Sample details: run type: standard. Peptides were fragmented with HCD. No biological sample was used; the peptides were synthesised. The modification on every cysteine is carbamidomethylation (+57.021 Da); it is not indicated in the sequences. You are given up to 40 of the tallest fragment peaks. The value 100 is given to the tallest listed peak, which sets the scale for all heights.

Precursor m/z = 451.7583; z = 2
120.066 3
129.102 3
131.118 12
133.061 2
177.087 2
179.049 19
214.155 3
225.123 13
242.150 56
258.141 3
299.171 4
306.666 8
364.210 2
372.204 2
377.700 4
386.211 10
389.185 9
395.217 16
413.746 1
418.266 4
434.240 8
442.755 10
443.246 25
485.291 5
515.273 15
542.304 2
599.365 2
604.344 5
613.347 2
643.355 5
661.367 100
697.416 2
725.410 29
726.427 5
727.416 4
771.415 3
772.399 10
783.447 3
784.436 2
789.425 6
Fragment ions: 120.066 -> y1; 177.087 -> y2; 214.155 -> a2; 225.123 -> b2-NH3; 242.150 -> b2; 299.171 -> b3; 372.204 -> internal-GWK; 386.211 -> y7-H2O 2+; 395.217 -> y7 2+; 418.266 -> y4; 442.755 -> p-H2O 2+; 443.246 -> p-NH3 2+; 485.291 -> internal-GWKL; 604.344 -> y5; 613.347 -> b5; 643.355 -> y6-H2O; 661.367 -> y6; 726.427 -> b6; 771.415 -> y7-H2O; 772.399 -> y7-NH3; 783.447 -> b7; 789.425 -> y7
ID: LQGWKLGT
Est. probability: 0.99
Alternatives: n/a
Calculated monoisotopic mass: 901.5022 Da; Error: -0.1 ppm; Explained intensity: 69%; Order taken from the database: none